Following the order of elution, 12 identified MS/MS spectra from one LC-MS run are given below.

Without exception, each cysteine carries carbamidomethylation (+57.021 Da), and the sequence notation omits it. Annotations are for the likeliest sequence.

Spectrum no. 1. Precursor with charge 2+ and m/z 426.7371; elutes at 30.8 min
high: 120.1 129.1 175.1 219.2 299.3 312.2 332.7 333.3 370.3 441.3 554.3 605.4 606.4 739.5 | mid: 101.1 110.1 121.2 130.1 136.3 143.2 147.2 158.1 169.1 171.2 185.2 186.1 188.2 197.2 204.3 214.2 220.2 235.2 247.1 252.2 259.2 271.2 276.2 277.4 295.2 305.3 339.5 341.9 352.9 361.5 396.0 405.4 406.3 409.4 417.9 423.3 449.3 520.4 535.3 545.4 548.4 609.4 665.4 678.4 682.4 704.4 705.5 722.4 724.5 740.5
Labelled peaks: 175.1 is y1 +R | 312.2 is y2 +H | 441.3 is y3 +E | 554.3 is y4 +L | 682.4 is y5 +Q | 341.9 is y5^2 | 739.5 is y6 +G | 370.3 is y6^2 | 171.2 is b2 +LG | 299.3 is b3 +Q | 678.4 is b6 +LEH | 158.1 is y1-NH3 | 295.2 is y2-NH3 | 423.3 is y3-H2O | 665.4 is y5-NH3 | 722.4 is y6-NH3 | 143.2 is a2 | 271.2 is a3 | 417.9 is precursor-H2O^2 | 110.1 is H immonium | 740.5 is y6+i
First choice: LGQLEHR - 99%
Formula: C36H61N13O11 | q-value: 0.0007 | Protein match: Uncharacterized protein (SPN3US_0077, G5DEH0) | Protein positions: 451-457 | Taxon: Salmonella phage

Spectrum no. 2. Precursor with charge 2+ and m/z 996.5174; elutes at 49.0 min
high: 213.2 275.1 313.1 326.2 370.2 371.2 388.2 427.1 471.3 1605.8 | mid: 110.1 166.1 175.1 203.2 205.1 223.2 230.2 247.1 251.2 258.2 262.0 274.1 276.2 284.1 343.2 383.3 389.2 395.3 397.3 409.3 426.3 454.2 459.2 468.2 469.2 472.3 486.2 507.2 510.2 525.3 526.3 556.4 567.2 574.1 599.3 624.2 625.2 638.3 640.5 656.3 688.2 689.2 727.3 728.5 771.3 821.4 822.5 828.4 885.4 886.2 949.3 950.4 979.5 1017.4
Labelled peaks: 175.1 is y1 +R | 343.2 is y3 +PA | 471.3 is y4 +K | 275.1 is b2 +HH | 388.2 is b3 +I | 556.4 is b5 +PA | 326.2 is y3-NH3 | 454.2 is y4-NH3 | 656.3 is y6-NH3 | 370.2 is b3-H2O | 885.4 is b8-H2O | 247.1 is a2 | 371.2 is b3-H2O+i | 389.2 is b3+i | 472.3 is y4+i
First choice: HHIPAIFSESTVSDKPAR - 90%
Formula: C88H138N26O27 | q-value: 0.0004

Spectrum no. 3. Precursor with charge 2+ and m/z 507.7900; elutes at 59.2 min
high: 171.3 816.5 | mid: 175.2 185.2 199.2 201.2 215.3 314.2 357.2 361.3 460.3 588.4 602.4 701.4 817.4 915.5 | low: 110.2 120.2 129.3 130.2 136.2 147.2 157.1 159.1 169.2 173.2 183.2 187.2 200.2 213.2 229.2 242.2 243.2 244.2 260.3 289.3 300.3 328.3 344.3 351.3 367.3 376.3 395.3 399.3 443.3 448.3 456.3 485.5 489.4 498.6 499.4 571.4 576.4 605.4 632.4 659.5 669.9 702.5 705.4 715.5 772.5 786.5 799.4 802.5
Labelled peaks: 175.2 is y1 +R | 361.3 is y2 +W | 460.3 is y3 +V | 588.4 is y4 +Q | 701.4 is y5 +I | 816.5 is y6 +D | 915.5 is y7 +V | 199.2 is b2 +VV | 314.2 is b3 +D | 157.1 is y1-H2O | 344.3 is y2-NH3 | 443.3 is y3-NH3 | 571.4 is y4-NH3 | 799.4 is y6-NH3 | 171.3 is a2 | 399.3 is a4 | 159.1 is W immonium | 702.5 is y5+i | 817.4 is y6+i
First choice: VVDIQVWR - 99%
Formula: C47H75N13O12 | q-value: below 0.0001 | Protein match: DNA-directed RNA polymerase (SPN3US_0034, G5DEC7) | Protein positions: 307-314 | Taxon: Salmonella phage

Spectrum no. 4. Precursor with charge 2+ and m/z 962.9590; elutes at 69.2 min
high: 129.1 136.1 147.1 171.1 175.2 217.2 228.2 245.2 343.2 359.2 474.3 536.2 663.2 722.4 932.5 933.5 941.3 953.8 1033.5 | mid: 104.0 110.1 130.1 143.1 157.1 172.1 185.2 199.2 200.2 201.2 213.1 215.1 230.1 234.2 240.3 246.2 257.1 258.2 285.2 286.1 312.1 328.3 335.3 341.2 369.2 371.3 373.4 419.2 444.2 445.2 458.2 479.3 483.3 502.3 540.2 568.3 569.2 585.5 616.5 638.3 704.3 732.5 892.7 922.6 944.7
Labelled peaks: 147.1 is y1 +K | 234.2 is y2 +S | 335.3 is y3 +T | 479.3 is y5 +GS | 536.2 is y6 +G | 722.4 is y7 +W | 932.5 is y9 +PI | 1033.5 is y10 +T | 245.2 is b2 +ML | 359.2 is b3 +N | 474.3 is b4 +D | 129.1 is y1-H2O | 704.3 is y7-H2O | 341.2 is b3-H2O | 217.2 is a2 | 953.8 is precursor-H2O^2 | 136.1 is Y immonium | 933.5 is y9+i
First choice: MLNDPTGYTPIWGGSTSK - 99%
Formula: C85H129N21O28S | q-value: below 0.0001 | Protein match: Tail-associated protein (SPN3US_0124, G5DEL7) | Protein positions: 234-251 | Taxon: Salmonella phage

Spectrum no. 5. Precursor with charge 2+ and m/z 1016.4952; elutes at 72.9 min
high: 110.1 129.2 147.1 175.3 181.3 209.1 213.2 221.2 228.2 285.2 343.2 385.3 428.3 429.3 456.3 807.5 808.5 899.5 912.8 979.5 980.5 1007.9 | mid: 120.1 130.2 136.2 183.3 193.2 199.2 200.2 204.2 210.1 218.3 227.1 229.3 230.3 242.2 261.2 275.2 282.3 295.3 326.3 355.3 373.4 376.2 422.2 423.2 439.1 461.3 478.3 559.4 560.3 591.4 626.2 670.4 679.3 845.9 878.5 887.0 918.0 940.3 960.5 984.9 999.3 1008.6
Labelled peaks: 147.1 is y1 +K | 423.2 is y3 +FE | 807.5 is y6 +IRD | 979.5 is y8 +GD | 228.2 is b2 +LN | 343.2 is b3 +D | 456.3 is b4 +L | 129.2 is y1-H2O | 326.3 is b3-NH3 | 200.2 is a2 | 428.3 is a4 | 559.4 is a5 | 1007.9 is precursor-H2O^2 | 110.1 is H immonium | 120.1 is F immonium
First choice: LNDLMESHIGDIRDFEK - 99%
Formula: C87H138N24O30S | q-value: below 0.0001

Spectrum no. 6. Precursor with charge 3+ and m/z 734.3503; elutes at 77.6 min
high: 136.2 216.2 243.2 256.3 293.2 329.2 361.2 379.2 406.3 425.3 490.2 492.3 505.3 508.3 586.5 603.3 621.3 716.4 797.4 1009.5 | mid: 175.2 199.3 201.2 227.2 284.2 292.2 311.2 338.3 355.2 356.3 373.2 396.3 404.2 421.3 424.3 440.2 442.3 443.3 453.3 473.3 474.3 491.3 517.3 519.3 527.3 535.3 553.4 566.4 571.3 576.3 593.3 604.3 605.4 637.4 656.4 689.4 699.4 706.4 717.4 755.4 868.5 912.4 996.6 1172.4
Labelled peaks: 175.2 is y1 +R | 453.3 is y3 +YD | 227.2 is y3^2 | 566.4 is y4 +I | 637.4 is y5 +A | 797.4 is y6 +C | 912.4 is y7 +D | 1009.5 is y8 +P | 505.3 is y8^2 | 1172.4 is y9 +Y | 256.3 is b3 +AAL | 527.3 is b6 +ISA | 136.2 is Y immonium
First choice: AALISALQTCYPDCAIYDR - 99%
Formula: C95H149N25O31S2 | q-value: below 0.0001

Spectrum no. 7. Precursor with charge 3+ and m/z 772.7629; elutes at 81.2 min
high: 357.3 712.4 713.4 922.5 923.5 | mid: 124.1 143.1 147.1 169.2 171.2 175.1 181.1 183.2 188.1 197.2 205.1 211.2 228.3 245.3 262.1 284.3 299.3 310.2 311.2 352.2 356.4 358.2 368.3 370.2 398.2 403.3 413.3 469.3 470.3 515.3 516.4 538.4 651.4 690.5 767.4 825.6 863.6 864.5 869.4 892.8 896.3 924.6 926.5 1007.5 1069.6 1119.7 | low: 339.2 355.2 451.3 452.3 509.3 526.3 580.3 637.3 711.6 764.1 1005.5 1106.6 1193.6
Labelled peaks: 175.1 is y1 +R | 403.3 is y3 +ID | 516.4 is y4 +I | 712.4 is y6 +PV | 825.6 is y7 +I | 413.3 is y7^2 | 922.5 is y8 +P | 1069.6 is y9 +M[+15.9949] | 690.5 is y12^2 +PVN | 171.2 is b2 +AV | 284.3 is b3 +I | 398.2 is b4 +N | 526.3 is b6 +AG | 767.4 is b9 +PGS | 451.3 is b5-H2O | 452.3 is b5-NH3 | 143.1 is a2 | 370.2 is a4 | 469.3 is b5 or b11^2 | 713.4 is y6+i | 923.5 is y8+i
First choice: AVINAGPGSLGPVNM[+15.9949]PIPVIIDR - 99%
Formula: C103H174N28O30S | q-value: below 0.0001

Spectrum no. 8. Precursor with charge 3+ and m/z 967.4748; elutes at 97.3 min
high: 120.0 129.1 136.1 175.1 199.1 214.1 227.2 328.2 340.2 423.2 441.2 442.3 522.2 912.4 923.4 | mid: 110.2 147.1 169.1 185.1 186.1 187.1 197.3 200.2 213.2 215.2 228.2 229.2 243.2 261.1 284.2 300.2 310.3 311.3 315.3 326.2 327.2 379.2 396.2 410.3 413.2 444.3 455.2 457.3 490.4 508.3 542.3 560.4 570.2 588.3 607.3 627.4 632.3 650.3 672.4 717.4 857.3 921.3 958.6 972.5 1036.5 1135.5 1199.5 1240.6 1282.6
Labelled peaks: 147.1 is y1 +K | 213.2 is y3^2 +DY | 522.2 is y4 +P | 650.3 is y5 +K | 912.4 is y7 +FD | 1240.6 is y11 | 214.1 is b2 +VN | 328.2 is b3 +N | 441.2 is b4 +I | 627.4 is b6 +GE | 672.4 is b14^2 | 129.1 is y1-H2O | 632.3 is y5-H2O | 423.2 is b4-H2O | 300.2 is a3 | 413.2 is a4 | 120.0 is F immonium | 136.1 is Y immonium
First choice: VNNIGEIAAAGADM[+15.9949]FVAGSAIFDKPDYK - 90%
Formula: C129H198N32O42S | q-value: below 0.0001

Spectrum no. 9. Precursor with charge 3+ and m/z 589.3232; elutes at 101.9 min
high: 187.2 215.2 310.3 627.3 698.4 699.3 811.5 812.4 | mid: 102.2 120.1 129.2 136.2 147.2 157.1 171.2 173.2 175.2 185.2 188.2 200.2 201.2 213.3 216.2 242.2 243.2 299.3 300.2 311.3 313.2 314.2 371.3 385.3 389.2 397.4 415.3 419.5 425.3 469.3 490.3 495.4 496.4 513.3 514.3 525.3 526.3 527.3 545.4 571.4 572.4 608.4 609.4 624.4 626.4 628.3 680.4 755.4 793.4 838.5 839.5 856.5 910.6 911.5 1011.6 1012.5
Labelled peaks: 147.2 is y1 +K | 310.3 is y2 +Y | 425.3 is y3 +D | 213.3 is y3^2 | 526.3 is y4 +T | 627.3 is y5 +T | 698.4 is y6 +A | 811.5 is y7 +L | 910.6 is y8 +V | 1011.6 is y9 +T | 215.2 is b2 +TL | 314.2 is b3 +V | 385.3 is b4 +A | 513.3 is b5 +Q | 626.4 is b6 +L | 755.4 is b7 +E | 856.5 is b8 +T | 129.2 is y1-H2O | 793.4 is y7-H2O | 495.4 is b5-H2O | 608.4 is b6-H2O | 838.5 is b8-H2O | 469.3 is b9-H2O^2 | 187.2 is a2 | 609.4 is y5-H2O or b6-NH3 | 136.2 is Y immonium | 628.3 is y5+i | 699.3 is y6+i | 812.4 is y7+i | 911.5 is y8+i
First choice: TLVAQLETVLATTDYK - 99%
Formula: C79H132N18O27 | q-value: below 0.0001

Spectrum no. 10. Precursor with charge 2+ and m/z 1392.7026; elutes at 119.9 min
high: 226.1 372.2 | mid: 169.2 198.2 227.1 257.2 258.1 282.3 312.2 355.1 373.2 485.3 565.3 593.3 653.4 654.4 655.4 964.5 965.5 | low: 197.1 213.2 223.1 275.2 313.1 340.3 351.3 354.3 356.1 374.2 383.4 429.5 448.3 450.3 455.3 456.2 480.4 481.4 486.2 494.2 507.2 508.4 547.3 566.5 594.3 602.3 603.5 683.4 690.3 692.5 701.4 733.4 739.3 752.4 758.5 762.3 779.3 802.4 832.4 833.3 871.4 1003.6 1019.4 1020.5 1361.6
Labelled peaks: 275.2 is y2 +QQ | 372.2 is y3 +P | 485.3 is y4 +L | 653.4 is y6 +PA | 752.4 is y7 +V | 964.5 is y9 +PD | 733.4 is b6 | 832.4 is b7 +V | 257.2 is y2-H2O | 258.1 is y2-NH3 | 354.3 is y3-H2O | 355.1 is y3-NH3 | 871.4 is b8-H2O | 356.1 is y3-NH3+i | 373.2 is y3+i | 654.4 is y6+i
First choice: MPLEDFVGLFGM[+15.9949]PALSVPDVPALPQQ - 90%
Formula: C128H198N28O37S2 | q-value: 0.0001

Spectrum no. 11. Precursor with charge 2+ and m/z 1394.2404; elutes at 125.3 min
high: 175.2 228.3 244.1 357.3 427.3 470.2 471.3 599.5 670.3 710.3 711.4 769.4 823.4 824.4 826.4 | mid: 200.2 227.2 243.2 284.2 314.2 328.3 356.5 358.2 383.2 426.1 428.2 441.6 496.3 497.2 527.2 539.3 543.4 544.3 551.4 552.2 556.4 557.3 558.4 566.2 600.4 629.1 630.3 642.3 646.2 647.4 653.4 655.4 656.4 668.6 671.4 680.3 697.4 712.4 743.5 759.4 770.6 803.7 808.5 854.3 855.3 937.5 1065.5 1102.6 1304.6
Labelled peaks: 175.2 is y1 +R | 543.4 is y5 | 743.5 is y7 +AE | 1102.6 is y20^2 | 471.3 is b5 | 697.4 is b7 +LL | 826.4 is b8 +E | 655.4 is y6-NH3 | 680.3 is b7-NH3 | 808.5 is b8-H2O | 200.2 is a2 | 556.4 is a6 | 228.3 is b2 or y2-H2O
First choice: NIVGSLLEVGAHNQPESWIAELLAAR - 90%
Formula: C124H199N35O38 | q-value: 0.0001

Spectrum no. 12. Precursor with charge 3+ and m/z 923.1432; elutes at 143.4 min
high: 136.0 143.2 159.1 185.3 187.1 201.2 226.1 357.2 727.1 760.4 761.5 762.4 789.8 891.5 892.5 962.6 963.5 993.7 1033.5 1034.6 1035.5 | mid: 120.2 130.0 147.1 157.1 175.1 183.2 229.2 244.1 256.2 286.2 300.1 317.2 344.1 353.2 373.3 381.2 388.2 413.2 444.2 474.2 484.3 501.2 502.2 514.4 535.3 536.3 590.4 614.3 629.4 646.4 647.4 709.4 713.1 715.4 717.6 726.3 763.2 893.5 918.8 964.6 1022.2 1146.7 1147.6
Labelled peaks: 147.1 is y1 +K | 317.2 is y3 +GI | 388.2 is y4 +A | 535.3 is y5 +F | 760.4 is y7 +PQ | 891.5 is y8 +M | 962.6 is y9 +A | 1033.5 is y10 +A | 1146.7 is y11 +I | 229.2 is b2 +EV | 344.1 is b3 +D | 726.3 is b12^2 | 300.1 is y3-NH3 | 646.4 is y6-NH3 | 201.2 is a2 | 120.2 is F immonium | 159.1 is W immonium
First choice: EVDWTQLDHVIDAVIAAMPQFAGIK - 99%
Formula: C126H195N31O37S | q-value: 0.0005

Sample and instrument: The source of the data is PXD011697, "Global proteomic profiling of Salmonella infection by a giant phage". The specimen is from Salmonella phage SPN3US. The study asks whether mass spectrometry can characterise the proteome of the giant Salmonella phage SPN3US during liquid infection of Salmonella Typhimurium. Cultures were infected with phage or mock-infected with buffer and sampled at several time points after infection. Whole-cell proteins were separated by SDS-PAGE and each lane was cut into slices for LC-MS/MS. Sample conditions: material: cells; medium: M9CA medium with glucose. The sample was digested using trypsin. MS/MS acquired on Orbitrap Fusion Lumos. Fragment tolerance: 0.5 m/z.